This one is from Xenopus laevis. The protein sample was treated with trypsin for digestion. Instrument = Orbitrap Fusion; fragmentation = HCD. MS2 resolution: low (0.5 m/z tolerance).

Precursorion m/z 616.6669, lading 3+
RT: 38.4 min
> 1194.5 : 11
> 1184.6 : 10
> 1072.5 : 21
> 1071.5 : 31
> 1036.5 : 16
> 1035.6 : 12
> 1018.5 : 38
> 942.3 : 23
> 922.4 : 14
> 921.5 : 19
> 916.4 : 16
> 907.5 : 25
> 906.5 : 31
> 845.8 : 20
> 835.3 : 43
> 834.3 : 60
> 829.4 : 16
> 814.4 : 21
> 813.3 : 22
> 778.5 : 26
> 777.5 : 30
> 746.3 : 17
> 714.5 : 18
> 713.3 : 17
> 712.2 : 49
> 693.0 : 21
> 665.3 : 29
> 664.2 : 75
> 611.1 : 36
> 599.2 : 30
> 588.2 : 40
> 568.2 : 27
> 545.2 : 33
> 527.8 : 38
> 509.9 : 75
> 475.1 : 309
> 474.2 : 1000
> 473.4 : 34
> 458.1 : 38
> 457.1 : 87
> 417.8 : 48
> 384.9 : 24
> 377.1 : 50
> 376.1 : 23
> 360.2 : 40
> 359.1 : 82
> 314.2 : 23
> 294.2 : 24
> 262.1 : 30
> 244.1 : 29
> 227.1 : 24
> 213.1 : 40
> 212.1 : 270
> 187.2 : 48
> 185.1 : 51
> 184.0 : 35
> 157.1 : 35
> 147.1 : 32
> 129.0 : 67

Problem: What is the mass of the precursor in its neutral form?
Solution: 1846.979 Da, which is the difference m/z − 1.00728 multiplied by 3.

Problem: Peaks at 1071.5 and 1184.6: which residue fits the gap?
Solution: The gap comes to 113.1. The residue that fits is leucine or isoleucine (L/I), residue mass 113.1.

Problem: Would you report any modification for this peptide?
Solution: No, there is none to report.

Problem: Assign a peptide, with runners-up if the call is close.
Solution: SRPINSGTEEILEKFK
Conf.: very high, 99%

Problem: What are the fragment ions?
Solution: y1 147.1 | y3(2+) 212.1 | b2-NH3 227.1 | b2 244.1 | y2 294.2 | b7 712.2 | b7 isotope 713.3 | y6 777.5 | y7 906.5 | y8 1035.6 | b10 1071.5 | b10 isotope 1072.5 | b11 1184.6

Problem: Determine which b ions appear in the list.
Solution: b2, b7, b10 and b11.

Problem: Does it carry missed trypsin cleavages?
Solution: 1, namely after K14.